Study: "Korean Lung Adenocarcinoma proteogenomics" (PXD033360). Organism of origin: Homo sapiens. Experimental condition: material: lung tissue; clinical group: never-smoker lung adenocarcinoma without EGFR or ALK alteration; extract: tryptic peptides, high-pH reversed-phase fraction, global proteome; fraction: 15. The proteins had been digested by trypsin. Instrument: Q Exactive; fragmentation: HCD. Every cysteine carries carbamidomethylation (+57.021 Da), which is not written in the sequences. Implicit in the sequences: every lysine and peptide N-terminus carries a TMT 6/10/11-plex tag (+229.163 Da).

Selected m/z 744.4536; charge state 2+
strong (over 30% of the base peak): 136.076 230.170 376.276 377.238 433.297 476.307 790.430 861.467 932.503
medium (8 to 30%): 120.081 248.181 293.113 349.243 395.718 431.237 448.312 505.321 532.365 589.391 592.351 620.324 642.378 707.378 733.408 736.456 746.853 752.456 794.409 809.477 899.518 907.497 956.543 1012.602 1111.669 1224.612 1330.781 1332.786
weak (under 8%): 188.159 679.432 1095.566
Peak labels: 376.276 [y1], 433.297 [y2], 532.365 [y3], 679.432 [y4], 736.456 [y5], 899.518 [y6], 1012.602 [y7], 1111.669 [y8], 377.238 [b1], 476.307 [b2], 589.391 [b3], 752.456 [b4], 809.477 [b5], 956.543 [b6], 349.243 [a1], 448.312 [a2], 120.081 [immonium F], 136.076 [immonium Y], 230.170 [tag ion]
Sequence: FVLYGFVGK
Estimated confidence: secure, 99%
Other candidates: -
Formula: C69[13C]8H116N12[15N]2O15
Bond coverage: 8 of 8
From protein: Tenascin-X (TNXB, P22105)
Location: 1128-1136
Order taken from the database: none